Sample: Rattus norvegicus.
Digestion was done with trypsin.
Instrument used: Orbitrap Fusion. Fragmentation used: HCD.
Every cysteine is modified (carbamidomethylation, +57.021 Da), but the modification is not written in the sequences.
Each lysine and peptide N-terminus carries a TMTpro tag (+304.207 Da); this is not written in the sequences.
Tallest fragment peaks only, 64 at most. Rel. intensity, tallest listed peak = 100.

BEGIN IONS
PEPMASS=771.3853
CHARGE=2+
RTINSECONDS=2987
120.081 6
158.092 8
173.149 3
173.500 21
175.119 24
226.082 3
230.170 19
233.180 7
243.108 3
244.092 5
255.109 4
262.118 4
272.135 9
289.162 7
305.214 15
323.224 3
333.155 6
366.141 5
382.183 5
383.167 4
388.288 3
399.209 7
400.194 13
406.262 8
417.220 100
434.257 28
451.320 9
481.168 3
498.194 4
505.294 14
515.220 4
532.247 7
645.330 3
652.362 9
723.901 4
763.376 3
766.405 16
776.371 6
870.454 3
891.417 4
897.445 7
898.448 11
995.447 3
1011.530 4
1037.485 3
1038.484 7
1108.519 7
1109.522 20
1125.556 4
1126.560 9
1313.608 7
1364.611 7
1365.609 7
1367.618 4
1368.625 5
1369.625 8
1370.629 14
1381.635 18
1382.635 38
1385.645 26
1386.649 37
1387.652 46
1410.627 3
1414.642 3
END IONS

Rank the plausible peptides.
EAFNMIDQNR
P(correct): 0.99
Lower-ranked matches: n/a

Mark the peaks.
175.119 y(1), 289.162 y(2), 417.220 y(3), 532.247 y(4), 645.330 y(5), 776.371 y(6), 1037.485 y(8), 1108.519 y(9), 434.257 b(1), 505.294 b(2), 652.362 b(3), 766.405 b(4), 897.445 b(5), 1125.556 b(7), 158.092 y(1)-NH3, 272.135 y(2)-NH3, 399.209 y(3)-H2O, 400.194 y(3)-NH3, 515.220 y(4)-NH3, 406.262 a(1), 243.108 internal QN, 244.092 internal DQ, 262.118 internal FN, 333.155 internal AFN, 120.081 immonium F, 305.214 cleaved tag